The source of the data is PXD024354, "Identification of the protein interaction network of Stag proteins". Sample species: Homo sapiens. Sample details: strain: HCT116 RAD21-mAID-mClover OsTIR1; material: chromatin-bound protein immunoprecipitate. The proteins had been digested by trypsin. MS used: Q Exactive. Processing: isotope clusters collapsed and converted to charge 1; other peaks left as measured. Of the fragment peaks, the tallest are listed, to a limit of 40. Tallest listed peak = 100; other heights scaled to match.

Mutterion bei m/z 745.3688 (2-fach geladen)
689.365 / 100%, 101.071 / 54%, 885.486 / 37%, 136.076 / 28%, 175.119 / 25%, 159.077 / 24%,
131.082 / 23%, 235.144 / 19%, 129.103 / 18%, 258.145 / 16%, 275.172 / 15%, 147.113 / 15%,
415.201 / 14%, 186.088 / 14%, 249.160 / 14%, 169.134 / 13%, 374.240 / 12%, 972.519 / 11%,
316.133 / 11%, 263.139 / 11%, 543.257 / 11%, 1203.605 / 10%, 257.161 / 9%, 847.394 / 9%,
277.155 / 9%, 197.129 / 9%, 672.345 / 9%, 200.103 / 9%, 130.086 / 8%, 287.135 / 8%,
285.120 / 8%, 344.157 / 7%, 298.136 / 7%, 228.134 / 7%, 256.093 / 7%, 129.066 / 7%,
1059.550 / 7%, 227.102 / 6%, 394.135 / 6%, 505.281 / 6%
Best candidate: SAQGSSSPVPSMVQK (99%)
Mods: none; Calculated monoisotopic mass: 1488.7242 Da; Mass error: -0.8 ppm; Matched intensity: 75%; Backbone bonds with an ion: 11 of 14; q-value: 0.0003; Protein: Nuclear pore complex protein Nup214 (NUP214, P35658); Residues: 651-665; Organism: Homo sapiens; Precursor neutral mass: 1488.723 Da
Fragment annotation:
689.365 / 100% [y(6)], 101.071 / 54% [imm(Q)], 885.486 / 37% [y(8)], 136.076 / 28% [unknown], 175.119 / 25% [unknown], 159.077 / 24% [b(2)],
131.082 / 23% [a(2)], 235.144 / 19% [unknown], 129.103 / 18% [y(1)-H2O], 258.145 / 16% [y(2)-NH3], 275.172 / 15% [y(2)], 147.113 / 15% [y(1)],
415.201 / 14% [internal-VPSM], 186.088 / 14% [internal-QG], 249.160 / 14% [unknown], 169.134 / 13% [internal-PV-CO], 374.240 / 12% [y(3)], 972.519 / 11% [y(9)],
316.133 / 11% [internal-PSM], 263.139 / 11% [unknown], 543.257 / 11% [internal-PSMVQ], 1203.605 / 10% [y(12)], 257.161 / 9% [y(2)-H2O], 847.394 / 9% [unknown],
277.155 / 9% [unknown], 197.129 / 9% [internal-PV], 672.345 / 9% [y(6)-NH3], 200.103 / 9% [internal-AQ], 130.086 / 8% [y(1)-NH3], 287.135 / 8% [b(3)],
285.120 / 8% [unknown], 344.157 / 7% [b(4)], 298.136 / 7% [unknown], 228.134 / 7% [internal-VQ], 256.093 / 7% [unknown], 129.066 / 7% [unknown],
1059.550 / 7% [y(10)], 227.102 / 6% [unknown], 394.135 / 6% [unknown], 505.281 / 6% [y(4)]